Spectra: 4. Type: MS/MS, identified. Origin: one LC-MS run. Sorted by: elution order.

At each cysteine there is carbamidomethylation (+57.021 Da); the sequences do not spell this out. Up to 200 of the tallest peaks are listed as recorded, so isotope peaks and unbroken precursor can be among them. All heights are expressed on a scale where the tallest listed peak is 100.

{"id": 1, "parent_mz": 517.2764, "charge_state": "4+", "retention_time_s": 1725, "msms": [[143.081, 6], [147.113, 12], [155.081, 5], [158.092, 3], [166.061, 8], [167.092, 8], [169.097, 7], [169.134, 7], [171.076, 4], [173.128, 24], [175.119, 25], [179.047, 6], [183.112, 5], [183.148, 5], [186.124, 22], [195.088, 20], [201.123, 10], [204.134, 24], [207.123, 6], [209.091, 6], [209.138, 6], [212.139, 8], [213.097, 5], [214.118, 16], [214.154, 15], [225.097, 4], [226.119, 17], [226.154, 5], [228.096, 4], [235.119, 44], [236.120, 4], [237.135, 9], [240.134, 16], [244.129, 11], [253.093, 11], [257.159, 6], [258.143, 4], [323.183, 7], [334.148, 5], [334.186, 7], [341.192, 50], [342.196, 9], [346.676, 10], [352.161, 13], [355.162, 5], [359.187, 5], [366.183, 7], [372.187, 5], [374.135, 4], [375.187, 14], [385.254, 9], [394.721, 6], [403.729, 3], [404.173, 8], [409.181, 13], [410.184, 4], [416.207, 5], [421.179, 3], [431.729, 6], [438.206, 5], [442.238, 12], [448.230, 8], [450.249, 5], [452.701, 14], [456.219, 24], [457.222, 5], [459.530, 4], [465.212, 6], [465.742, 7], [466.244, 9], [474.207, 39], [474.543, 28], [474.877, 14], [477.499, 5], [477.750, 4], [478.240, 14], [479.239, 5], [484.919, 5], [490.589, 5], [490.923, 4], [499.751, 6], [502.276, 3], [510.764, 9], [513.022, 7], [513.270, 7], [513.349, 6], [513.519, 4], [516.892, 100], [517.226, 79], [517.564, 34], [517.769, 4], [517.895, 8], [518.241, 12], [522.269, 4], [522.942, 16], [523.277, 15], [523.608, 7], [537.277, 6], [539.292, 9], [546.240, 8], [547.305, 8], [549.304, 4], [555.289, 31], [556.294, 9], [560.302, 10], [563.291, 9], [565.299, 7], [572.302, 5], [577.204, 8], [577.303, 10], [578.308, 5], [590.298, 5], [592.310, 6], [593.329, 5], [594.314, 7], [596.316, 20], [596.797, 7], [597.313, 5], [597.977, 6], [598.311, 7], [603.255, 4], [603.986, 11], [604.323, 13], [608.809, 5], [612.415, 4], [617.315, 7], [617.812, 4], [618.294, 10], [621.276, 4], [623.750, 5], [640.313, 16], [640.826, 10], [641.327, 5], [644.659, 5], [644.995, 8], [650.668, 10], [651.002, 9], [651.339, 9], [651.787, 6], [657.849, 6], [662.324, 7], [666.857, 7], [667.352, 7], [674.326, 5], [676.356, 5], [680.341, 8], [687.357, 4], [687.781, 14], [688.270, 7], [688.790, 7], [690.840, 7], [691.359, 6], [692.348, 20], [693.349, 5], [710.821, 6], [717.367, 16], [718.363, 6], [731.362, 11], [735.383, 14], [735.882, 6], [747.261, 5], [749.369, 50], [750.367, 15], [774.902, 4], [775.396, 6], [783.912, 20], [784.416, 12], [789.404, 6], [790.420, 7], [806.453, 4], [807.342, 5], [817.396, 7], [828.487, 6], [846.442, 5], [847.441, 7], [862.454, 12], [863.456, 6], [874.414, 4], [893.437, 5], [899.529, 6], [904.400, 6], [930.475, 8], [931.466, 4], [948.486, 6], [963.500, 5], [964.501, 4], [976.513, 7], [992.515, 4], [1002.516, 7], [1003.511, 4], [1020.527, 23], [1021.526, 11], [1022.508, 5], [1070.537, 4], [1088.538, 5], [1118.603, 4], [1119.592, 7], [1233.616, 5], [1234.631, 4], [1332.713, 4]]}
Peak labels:
147.11  y1
167.09  internal GH-CO
186.12  y2-H2O
195.09  internal GH
204.13  y2
207.12  internal PH-CO
209.14  internal HV-CO
214.12  internal VN
225.10  internal DH-CO
226.15  internal KP
235.12  internal PH
236.12  internal PH iso1
237.14  internal HV
240.13  b2-NH3
244.13  internal DK
253.09  internal DH
257.16  b2
258.14  internal VGT
323.18  y3-H2O
334.19  internal PHV
341.19  y3
342.20  y3 iso1
346.68  y6 2+
352.16  internal HVD
355.16  b3-NH3
359.19  b6-NH3 2+
366.18  y7-H2O 2+
372.19  b3
375.19  y7 2+
409.18  internal GHVD
410.18  internal GHVD iso1
431.73  y8 2+
438.21  y4-H2O
448.23  internal PHVN
450.25  internal HVNV
456.22  y4
457.22  y4 iso1
465.74  b8-NH3 2+
478.24  internal DKPH
479.24  internal DKPH iso1
490.59  y14 3+
490.92  y14 3+ iso1
510.76  y10 2+
513.02  precursor-NH3 4+
513.27  precursor-NH3 4+ iso1
513.52  precursor-NH3 4+ iso2
522.94  y15 3+
523.28  y15 3+ iso1
523.61  y15 3+ iso2
537.28  y5-H2O
555.29  y5
556.29  y5 iso1
560.30  y11 2+
594.31  b11-NH3 2+
603.99  y17 3+
604.32  internal PHVNVG
608.81  y12-NH3 2+
617.32  y12 2+
617.81  y12 2+ iso1
657.85  y13-H2O 2+
666.86  y13 2+
692.35  y6
693.35  y6 iso1
717.37  b6-NH3
731.36  y7-H2O
735.38  y14 2+
735.88  y14 2+ iso1
749.37  y7
750.37  y7 iso1
774.90  y15-H2O 2+
775.40  y15-NH3 2+
783.91  y15 2+
784.42  y15 2+ iso1
862.45  y8
863.46  y8 iso1
930.48  b8-NH3
963.50  y9
964.50  y9 iso1
1002.52  y10-H2O
1003.51  y10-H2O iso1
1020.53  y10
1021.53  y10 iso1
1119.59  y11
1233.62  y12
1332.71  y13
ID: VR(cit)DKPHVNVGTIGHVDHGK (prob. 98%)
Precursor mass error: -2.5 ppm; Protein match: Elongation factor Tu, mitochondrial (TUFM, P49411); Taxon: Homo sapiens; Precursor neutral mass: 2065.076 Da; Residues whose order the peaks leave open: V1-R2

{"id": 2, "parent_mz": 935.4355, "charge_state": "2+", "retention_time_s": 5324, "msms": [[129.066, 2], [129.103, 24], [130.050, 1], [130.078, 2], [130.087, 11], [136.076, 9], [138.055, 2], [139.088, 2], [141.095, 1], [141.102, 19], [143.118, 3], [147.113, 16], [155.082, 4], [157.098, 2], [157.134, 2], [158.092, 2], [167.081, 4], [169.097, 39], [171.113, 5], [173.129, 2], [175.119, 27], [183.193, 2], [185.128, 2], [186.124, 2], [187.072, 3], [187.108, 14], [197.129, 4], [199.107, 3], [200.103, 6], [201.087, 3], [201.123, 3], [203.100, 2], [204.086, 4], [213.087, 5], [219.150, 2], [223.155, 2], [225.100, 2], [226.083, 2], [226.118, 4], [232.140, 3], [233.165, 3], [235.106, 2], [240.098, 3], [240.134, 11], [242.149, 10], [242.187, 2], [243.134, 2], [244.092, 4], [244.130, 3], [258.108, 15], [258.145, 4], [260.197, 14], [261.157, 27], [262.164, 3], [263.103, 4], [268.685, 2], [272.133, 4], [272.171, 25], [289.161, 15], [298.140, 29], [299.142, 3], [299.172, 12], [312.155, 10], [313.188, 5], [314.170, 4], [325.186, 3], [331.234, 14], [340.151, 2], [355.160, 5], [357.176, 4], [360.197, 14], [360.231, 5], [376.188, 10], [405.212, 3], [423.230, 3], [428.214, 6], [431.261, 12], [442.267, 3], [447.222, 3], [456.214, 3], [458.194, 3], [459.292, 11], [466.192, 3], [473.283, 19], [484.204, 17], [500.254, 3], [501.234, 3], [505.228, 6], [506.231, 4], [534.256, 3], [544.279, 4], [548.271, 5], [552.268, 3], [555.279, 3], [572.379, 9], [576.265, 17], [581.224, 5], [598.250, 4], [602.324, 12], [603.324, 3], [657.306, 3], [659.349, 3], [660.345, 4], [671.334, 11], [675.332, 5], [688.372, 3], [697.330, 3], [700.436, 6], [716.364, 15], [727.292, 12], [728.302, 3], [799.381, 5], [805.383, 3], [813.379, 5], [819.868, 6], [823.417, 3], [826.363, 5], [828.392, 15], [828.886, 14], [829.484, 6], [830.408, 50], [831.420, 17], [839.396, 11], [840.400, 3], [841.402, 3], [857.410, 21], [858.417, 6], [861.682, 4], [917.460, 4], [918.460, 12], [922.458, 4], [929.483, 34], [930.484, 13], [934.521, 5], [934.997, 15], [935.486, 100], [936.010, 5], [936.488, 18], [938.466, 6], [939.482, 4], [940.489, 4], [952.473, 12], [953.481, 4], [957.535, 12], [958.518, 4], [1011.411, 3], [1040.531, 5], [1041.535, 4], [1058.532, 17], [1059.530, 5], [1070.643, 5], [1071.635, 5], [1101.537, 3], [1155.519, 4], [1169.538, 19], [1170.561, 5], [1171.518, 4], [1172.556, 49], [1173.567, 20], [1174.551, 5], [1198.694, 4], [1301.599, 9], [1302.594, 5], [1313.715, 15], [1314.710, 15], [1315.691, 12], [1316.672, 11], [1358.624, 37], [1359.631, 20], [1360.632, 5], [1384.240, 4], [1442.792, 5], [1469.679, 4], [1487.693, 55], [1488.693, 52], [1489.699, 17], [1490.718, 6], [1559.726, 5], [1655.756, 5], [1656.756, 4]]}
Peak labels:
158.09  y1-NH3
175.12  y1
187.11  a2
240.10  internal AEG-H2O
258.11  internal AEG
272.13  y2-NH3
289.16  y2
298.14  internal PAE
299.14  internal PAE iso1
299.17  internal LAN
312.16  b3
314.17  internal ELA
355.16  internal PAEG
357.18  internal NEL
360.20  y3
428.21  internal NELA
473.28  y4
484.20  internal PAEGE
598.25  internal PAEGEN
602.32  y5
603.32  y5 iso1
716.36  y6
813.38  y7-NH3
819.87  y15-NH3 2+
828.39  y15 2+
828.89  y15 2+ iso1
830.41  y7
929.48  y8
930.48  y8 iso1
1040.53  y9-H2O
1041.54  y9-H2O iso1
1058.53  y9
1059.53  y9 iso1
1155.52  y10-NH3
1172.56  y10
1173.57  y10 iso1
1301.60  y11
1302.59  y11 iso1
1358.62  y12
1359.63  y12 iso1
1360.63  y12 iso2
1469.68  y13-H2O
1487.69  y13
1488.69  y13 iso1
1489.70  y13 iso2
1655.76  y15
1656.76  y15 iso1
ID: N(deam)VPAEGENEVNNELANR (prob. 98%)
Precursor mass error: +3.4 ppm; Protein match: CYFIP-related Rac1 interactor B (CYRIB, Q9NUQ9); Taxon: Homo sapiens; Precursor neutral mass: 1868.856 Da; Residues whose order the peaks leave open: N1-V2

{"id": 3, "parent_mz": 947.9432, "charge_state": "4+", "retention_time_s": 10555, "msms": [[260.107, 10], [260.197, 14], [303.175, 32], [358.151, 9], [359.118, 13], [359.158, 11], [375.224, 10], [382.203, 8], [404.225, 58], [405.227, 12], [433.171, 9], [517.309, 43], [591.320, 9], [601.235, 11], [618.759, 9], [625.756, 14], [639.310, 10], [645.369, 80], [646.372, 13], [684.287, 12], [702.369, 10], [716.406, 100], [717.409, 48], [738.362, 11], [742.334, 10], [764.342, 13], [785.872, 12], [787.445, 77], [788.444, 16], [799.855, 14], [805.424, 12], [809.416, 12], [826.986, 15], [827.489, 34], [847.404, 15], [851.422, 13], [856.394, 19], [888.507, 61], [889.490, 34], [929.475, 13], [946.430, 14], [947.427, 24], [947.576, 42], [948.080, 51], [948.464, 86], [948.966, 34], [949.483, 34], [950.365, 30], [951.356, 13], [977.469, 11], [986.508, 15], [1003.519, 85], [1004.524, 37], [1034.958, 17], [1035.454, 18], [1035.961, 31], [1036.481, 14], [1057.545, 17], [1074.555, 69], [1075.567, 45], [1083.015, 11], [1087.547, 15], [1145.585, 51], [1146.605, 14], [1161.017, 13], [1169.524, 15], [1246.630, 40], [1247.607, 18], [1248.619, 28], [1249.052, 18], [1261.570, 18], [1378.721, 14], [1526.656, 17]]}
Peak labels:
303.18  y2
358.15  b3
359.12  internal NED
359.16  internal TAAD
404.23  y3
405.23  y3 iso1
517.31  y4
601.24  b5
625.76  b11 2+
645.37  y5
646.37  y5 iso1
716.41  y6
717.41  y6 iso1
787.45  y7
788.44  y7 iso1
851.42  y16-H2O 2+
950.37  b8
1003.52  y9
1004.52  y9 iso1
1034.96  b18 2+
1035.45  b18 2+ iso1
1035.96  b18 2+ iso2
1074.56  y10
1075.57  y10 iso1
1145.59  y11
1169.52  b21-H2O 2+
1246.63  y12
1526.66  b13
ID: GYHQDAYDGKDYIALNEDLSSWTAADTAAQITQR with an M+1 precursor (prob. 90%)
Precursor neutral mass: 3787.744 Da (M+1 peak); Residues whose order the peaks leave open: G1-H3, Q4-D5, A6-D8, G9-D11, Y12-I13, A14-D18, L19-W22, D26-T27, Q33-R34

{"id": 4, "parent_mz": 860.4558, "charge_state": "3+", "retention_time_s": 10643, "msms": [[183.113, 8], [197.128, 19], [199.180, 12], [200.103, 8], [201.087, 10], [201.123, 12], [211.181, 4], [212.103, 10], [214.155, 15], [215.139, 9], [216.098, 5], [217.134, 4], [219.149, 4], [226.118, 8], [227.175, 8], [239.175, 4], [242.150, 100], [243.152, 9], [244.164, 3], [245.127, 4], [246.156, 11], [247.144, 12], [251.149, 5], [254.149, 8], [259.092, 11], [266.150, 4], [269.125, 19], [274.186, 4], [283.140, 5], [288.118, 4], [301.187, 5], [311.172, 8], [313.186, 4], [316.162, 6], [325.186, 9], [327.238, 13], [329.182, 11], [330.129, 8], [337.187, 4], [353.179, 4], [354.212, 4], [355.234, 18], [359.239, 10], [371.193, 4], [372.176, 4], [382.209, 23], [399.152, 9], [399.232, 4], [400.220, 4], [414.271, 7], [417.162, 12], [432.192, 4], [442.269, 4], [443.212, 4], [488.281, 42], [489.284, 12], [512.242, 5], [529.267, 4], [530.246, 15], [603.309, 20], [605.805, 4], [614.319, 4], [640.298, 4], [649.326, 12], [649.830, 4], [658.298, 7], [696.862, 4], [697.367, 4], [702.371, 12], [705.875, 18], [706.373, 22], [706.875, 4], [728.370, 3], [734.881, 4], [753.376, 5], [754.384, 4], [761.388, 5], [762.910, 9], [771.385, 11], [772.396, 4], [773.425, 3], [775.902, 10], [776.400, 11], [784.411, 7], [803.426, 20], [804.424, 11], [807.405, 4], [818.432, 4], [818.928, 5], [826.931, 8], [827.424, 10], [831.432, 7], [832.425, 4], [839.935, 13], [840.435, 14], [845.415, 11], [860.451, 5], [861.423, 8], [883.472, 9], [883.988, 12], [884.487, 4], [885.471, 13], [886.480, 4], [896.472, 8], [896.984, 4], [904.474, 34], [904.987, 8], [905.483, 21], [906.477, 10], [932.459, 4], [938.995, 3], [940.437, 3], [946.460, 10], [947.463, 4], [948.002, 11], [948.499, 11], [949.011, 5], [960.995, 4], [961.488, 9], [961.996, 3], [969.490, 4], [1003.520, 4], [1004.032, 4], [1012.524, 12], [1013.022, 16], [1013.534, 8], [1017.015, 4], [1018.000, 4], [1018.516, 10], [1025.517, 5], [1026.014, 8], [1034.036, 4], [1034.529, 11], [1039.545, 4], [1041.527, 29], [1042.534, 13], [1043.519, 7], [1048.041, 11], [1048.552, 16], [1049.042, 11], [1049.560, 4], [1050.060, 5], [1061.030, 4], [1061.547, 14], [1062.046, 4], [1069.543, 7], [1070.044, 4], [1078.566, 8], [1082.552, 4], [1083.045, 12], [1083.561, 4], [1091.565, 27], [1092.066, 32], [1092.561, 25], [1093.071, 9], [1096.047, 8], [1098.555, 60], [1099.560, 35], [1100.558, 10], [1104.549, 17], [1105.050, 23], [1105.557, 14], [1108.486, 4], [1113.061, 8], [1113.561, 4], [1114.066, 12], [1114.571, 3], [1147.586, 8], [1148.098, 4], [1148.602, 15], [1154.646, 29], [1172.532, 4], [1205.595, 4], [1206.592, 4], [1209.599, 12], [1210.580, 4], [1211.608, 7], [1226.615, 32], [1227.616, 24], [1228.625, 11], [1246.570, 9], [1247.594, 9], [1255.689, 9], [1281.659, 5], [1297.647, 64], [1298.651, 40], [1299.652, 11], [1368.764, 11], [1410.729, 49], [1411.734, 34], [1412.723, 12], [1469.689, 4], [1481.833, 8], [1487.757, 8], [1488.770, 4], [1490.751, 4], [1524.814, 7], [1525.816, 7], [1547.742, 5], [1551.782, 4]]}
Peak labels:
183.11  internal LS-H2O
199.18  internal IL-CO
200.10  internal AQ
201.09  internal AE
201.12  internal LS
214.16  a3
227.18  internal IL
242.15  b3
243.15  b3 iso1
246.16  y2
259.09  internal EE
288.12  internal SAE
313.19  internal LAQ
327.24  a4
330.13  internal AEE
353.18  internal ELQ-H2O
355.23  b4
359.24  y3
371.19  internal ELQ
372.18  internal EEL
399.23  internal LQR(cit)
414.27  a5
417.16  internal SAEE
442.27  b5
443.21  internal AEEL
488.28  y4
489.28  y4 iso1
603.31  y5
649.33  y12 2+
649.83  y12 2+ iso1
696.86  y13-H2O 2+
697.37  y13-H2O 2+ iso1
702.37  y6
705.88  y13 2+
706.37  y13 2+ iso1
706.88  y13 2+ iso2
753.38  b8-H2O
754.38  b8-H2O iso1
761.39  b15-NH3 2+
771.39  b8
775.90  y14-NH3 2+
776.40  y14-NH3 2+ iso1
784.41  y14 2+
803.43  y7
804.42  y7 iso1
839.94  y15-NH3 2+
840.44  y15-NH3 2+ iso1
860.45  precursor 3+
896.47  y16-NH3 2+
904.47  y8
904.99  y16 2+
905.48  y8 iso1
961.00  y17-NH3 2+
1012.52  b10
1013.53  b10 iso1
1025.52  y18-NH3 2+
1026.01  y18-NH3 2+ iso1
1034.04  y18 2+
1041.53  y9
1042.53  y9 iso1
1061.03  y19-NH3 2+
1069.54  y19 2+
1070.04  y19 2+ iso1
1098.56  y10
1099.56  y10 iso1
1100.56  y10 iso2
1104.55  y20-NH3 2+
1105.05  y20-NH3 2+ iso1
1105.56  y20-NH3 2+ iso2
1113.06  y20 2+
1113.56  y20 2+ iso1
1226.62  y11
1227.62  y11 iso1
1228.63  y11 iso2
1297.65  y12
1298.65  y12 iso1
1299.65  y12 iso2
1410.73  y13
1411.73  y13 iso1
ID: AGILSAEELQR(cit)LAQGHTTVDELAR (prob. 98%)
Precursor mass error: +4.1 ppm; Protein match: Plectin (PLEC, Q15149); Taxon: Homo sapiens; Precursor neutral mass: 2578.346 Da; Residues whose order the peaks leave open: A1-I3, L9-Q10, A23-R24

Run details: Organism of origin: Homo sapiens. Conditions of this sample: material: colon mucosa biopsy; clinical group: rheumatoid arthritis, gastrointestinal healthy; method: label-free LC-MS/MS, Q Exactive Plus, positive DDA. The experiment used HCD for fragmentation.